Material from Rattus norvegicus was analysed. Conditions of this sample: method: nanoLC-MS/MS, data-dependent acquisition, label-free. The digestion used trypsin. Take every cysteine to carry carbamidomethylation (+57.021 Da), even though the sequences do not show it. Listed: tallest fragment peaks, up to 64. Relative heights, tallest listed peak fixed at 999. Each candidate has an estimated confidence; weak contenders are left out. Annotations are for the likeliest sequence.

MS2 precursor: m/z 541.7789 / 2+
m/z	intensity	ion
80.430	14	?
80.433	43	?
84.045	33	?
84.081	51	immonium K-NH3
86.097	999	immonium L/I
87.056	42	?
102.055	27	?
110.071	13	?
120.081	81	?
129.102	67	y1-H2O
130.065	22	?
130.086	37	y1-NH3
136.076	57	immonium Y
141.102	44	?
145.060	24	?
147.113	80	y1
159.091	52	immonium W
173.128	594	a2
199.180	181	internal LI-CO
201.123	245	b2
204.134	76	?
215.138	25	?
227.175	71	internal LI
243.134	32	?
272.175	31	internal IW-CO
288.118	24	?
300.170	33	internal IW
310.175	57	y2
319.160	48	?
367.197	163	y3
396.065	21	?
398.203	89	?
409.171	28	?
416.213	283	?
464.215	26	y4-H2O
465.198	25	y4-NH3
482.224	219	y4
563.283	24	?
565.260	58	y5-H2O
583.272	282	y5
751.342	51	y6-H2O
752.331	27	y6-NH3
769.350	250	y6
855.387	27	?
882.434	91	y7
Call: SLIWTN(deam)GYK (99%)
Modified residues: deamidation on N6 | Formula: C51H75N11O15 | Calculated mass: 1081.5444 Da | Matched intensity: 79% | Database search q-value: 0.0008 | Measured neutral mass: 1081.543 Da | Residues whose order the peaks leave open: S1-L2